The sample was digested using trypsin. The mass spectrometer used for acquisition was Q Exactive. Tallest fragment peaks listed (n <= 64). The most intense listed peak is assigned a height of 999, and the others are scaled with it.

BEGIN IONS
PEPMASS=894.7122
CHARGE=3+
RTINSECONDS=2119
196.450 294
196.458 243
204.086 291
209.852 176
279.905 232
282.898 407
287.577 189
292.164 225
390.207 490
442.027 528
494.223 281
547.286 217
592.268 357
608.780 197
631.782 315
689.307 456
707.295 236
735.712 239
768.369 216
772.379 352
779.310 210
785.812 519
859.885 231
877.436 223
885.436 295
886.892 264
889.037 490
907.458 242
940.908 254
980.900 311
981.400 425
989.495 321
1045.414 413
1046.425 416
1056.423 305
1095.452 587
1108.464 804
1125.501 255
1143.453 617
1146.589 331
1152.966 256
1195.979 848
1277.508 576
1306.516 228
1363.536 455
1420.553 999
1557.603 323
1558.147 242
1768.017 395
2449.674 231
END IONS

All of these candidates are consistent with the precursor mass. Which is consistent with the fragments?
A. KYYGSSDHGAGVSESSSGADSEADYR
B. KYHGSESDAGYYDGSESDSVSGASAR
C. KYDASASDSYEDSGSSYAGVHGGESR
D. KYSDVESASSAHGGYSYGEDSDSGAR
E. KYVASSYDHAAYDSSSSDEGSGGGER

KYSDVESASSAHGGYSYGEDSDSGAR, candidate D. Matched b and y ions by option: 3 for A, 3 for B, 3 for C, 18 for D and 3 for E.

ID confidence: 99%
Interpreted peaks: 390.21 [y4] | 592.27 [y6 +SD] | 707.30 [y7 +D] | 1056.42 [y10 +YGE] | 1143.45 [y11 +S] | 1306.52 [y12 +Y] | 1363.54 [y13 +G] | 1420.55 [y14 +G] | 1557.60 [y15 +H] | 779.31 [y15^2] | 980.90 [y20^2] | 1045.41 [y21^2 +E] | 1195.98 [y24^2 +SDV] | 1277.51 [y25^2 +Y] | 292.16 [b2 +KY] | 494.22 [b4 +SD] | 1125.50 [b11] | 631.78 [b12^2 +H] | 1108.46 [b11-NH3] | 889.04 [parent-NH3^3] | 981.40 [y20^2 13C]